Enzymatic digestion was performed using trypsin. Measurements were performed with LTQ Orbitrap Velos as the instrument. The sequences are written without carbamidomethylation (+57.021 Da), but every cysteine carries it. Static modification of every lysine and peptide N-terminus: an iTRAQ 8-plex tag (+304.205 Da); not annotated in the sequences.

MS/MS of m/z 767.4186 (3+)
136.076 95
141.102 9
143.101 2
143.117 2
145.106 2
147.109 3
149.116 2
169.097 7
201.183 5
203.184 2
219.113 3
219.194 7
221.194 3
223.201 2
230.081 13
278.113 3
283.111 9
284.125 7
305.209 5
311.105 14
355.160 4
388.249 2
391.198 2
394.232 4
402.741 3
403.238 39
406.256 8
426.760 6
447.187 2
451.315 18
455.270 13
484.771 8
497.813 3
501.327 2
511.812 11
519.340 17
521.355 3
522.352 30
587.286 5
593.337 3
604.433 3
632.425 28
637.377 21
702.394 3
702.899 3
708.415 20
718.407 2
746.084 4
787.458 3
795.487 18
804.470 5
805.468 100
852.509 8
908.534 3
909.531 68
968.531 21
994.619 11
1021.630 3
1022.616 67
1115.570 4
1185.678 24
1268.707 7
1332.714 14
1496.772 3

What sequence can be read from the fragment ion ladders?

The neutral mass of the precursor (m/z 767.4186, 3+) is 2299.234 Da.

Reading the y ions from the C-terminus, with water plus a proton (19.018) as the start:
y1 451.315: +432.297 = K(+304.21)
y2 522.352: +71.037 = A
y3 637.377: +115.025 = D
y4 708.415: +71.038 = A
y5 805.468: +97.053 = P
y6 968.531: +163.063 = Y
y7 1115.570: +147.039 = M(+15.99)
Spacing between the final y ion and MH+: 1184.67 = a gap of unknown composition

b-ion ladder, read starting at the N-terminus, from a single proton (1.007):
b1 406.256: +405.249 = T with the terminal +304.21
b2 519.340: +113.084 = L/I
b3 632.425: +113.085 = L/I
b4 795.487: +163.062 = Y
b5 852.509: +57.022 = G
b6 909.531: +57.022 = G
b7 1022.616: +113.085 = L/I
b8 1185.678: +163.062 = Y
b9 1332.714: +147.036 = M(+15.99)

TILYGGIYM[+15.9949]YPADAK matches; calculated mass 2299.238 Da. Telling L from I takes more than these masses.

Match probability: 99%
Explained peaks: 136.076 [immonium Y], 141.102 [internal PA-CO], 169.097 [internal PA], 278.113 [internal YGG], 283.111 [internal YM[+15.9949]-CO], 284.125 [internal PAD], 305.209 [whole tag], 311.105 [internal YM[+15.9949]], 355.160 [internal PADA], 391.198 [internal LYGG], 394.232 [y5-H2O^2+], 403.238 [y5^2+], 406.256 [b1], 447.187 [internal YPAD], 451.315 [y1], 484.771 [y6^2+], 501.327 [b2-H2O], 519.340 [b2], 522.352 [y2], 604.433 [a3], 632.425 [b3], 637.377 [y3], 708.415 [y4], 746.084 [precursor-CH4SO^3+], 787.458 [y5-H2O], 795.487 [b4], 805.468 [y5], 852.509 [b5], 909.531 [b6], 968.531 [y6], 994.619 [a7], 1022.616 [b7], 1115.570 [y7], 1185.678 [b8], 1268.707 [b9-CH4SO], 1332.714 [b9]